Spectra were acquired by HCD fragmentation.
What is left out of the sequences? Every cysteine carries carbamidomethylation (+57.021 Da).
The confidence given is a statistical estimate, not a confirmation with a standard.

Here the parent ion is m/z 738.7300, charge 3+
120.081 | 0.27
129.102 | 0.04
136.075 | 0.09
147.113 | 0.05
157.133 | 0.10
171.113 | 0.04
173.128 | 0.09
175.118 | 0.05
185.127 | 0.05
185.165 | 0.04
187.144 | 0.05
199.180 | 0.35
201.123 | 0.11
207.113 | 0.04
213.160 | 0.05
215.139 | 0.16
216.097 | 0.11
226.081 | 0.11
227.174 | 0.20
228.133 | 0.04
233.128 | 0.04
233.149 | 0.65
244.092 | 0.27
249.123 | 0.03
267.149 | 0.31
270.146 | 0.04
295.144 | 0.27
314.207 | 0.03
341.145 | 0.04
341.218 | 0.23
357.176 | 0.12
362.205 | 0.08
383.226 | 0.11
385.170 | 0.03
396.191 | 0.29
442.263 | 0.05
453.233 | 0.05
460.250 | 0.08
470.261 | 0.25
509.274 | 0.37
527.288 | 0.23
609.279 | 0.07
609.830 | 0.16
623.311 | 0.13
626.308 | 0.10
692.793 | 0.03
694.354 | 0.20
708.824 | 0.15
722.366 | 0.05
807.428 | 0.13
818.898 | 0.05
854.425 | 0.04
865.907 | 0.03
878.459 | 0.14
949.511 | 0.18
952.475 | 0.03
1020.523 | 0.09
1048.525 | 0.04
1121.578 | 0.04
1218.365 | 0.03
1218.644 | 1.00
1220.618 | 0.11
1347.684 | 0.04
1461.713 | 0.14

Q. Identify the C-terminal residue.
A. Arginine (R)

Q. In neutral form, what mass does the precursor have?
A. 2213.168 Da, the result of (m/z minus 1.00728) times 3.

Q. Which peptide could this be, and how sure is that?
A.
- [Carbamyl]-N[Deamidated]VLRIINEPTAAAIAYGLDR - 0.85
- [Carbamyl]-NVLRIIN[Deamidated]EPTAAAIAYGLDR - 0.10
The doubt is over which residue is modified.

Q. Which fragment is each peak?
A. y12 at 1218.644, b4-H2O at 509.274, int(IINE) at 470.261, b4 at 527.288, int(IIN) at 341.218, y6 at 694.354, y9 at 949.511, y12^2 at 609.830, y14 at 1461.713, y8 at 878.459, y5 at 623.311, y7 at 807.428, int(INE) at 357.176, b19^2 at 1020.523, immonium Y at 136.075, y4 at 460.250, y14-H2O^2 at 722.366, y1 at 175.118, y11 at 1121.578, int(PTA) at 270.146, int(NEP) at 341.145, y13 at 1347.684

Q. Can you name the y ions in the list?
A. y1, y4, y5, y6, y7, y8, y9, y11, y12, y13 and y14.

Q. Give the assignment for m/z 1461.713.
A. The ion observed at m/z 1461.713 is y14. It represents the last 14 residues (NEPTAAAIAYGLDR), charge 1+.

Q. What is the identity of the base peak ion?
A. The signal at m/z 1218.644 is annotated y12: the last 12 residues (PTAAAIAYGLDR), charge 1+.